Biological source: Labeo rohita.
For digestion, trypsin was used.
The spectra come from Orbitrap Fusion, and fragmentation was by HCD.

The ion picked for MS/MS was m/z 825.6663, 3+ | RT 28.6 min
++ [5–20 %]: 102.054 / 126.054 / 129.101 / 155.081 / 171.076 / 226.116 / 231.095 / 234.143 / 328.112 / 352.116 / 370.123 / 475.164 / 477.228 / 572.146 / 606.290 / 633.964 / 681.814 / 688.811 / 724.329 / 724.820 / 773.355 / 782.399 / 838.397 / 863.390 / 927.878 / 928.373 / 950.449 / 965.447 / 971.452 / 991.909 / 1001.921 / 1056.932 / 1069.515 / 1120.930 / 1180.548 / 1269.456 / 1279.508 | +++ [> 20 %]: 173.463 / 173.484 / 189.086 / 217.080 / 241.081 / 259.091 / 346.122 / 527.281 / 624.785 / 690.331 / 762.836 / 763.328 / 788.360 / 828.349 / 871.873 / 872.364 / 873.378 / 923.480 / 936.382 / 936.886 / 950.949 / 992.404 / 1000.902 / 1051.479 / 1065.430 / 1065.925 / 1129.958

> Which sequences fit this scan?
  SEEEEESMDTEQSTEKENESK: 99%

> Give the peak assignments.
b2 217.080
a2 189.086
b3 346.122
y15^2 871.873
y16^2 13C 936.886
y18^2 13C 1065.925
y19^2 1129.958
y17^2 1000.902
y9 1051.479
y14^2 828.349
y17-NH3^2 992.404
y13^2 762.836
y16^2 936.382
y18^2 1065.430
b4 475.164
y2 234.143
y16-NH3^2 13C 928.373
y19-H2O^2 1120.930
y7 863.390
y18-NH3^2 1056.932
y17-H2O^2 991.909
y1-H2O 129.101
y16-NH3^2 927.878
b3-H2O 328.112
y4 477.228
imm. E 102.054